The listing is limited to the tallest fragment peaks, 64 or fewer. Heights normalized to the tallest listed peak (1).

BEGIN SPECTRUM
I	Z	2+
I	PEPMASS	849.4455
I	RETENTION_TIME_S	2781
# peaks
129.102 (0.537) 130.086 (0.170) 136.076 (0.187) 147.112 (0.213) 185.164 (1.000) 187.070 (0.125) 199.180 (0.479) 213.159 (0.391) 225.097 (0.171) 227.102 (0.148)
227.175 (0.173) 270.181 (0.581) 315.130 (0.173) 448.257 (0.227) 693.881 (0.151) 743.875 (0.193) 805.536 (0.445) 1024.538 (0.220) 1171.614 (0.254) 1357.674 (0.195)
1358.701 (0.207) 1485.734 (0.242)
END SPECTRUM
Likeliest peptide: VIGAGEFGEVYKGMLK
Certainty: 0.90
Protein match: Ephrin type-A receptor 2 (EPHA2, P29317)
Position in protein: 618-633
Stretches of unproven order: V1-I2, G5-E6, G8-K12, G13-L15
Peak annotations:
| m/z | ion |
|---|---|
| 129.10 | y1-18 |
| 130.09 | y1-17 |
| 136.08 | imm Y |
| 147.11 | y1 |
| 185.16 | a2 |
| 187.07 | GE internal |
| 213.16 | b2 |
| 270.18 | b3 |
| 315.13 | GAGE internal |
| 448.26 | y4 |
| 1024.54 | y9 |
| 1171.61 | y10 |
| 1357.67 | y12 |
| 1485.73 | y14 |

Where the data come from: The sample was prepared from Homo sapiens. Recorded for this sample: strain: 5-8F nasopharyngeal carcinoma cell line; material: cell lysate; health: nasopharyngeal carcinoma; extract: anti-EphA2 co-immunoprecipitate, SDS-PAGE in-gel tryptic digest. Digestion of the proteins employed trypsin. The measurements used Q Exactive as the mass spectrometer and HCD for fragmentation.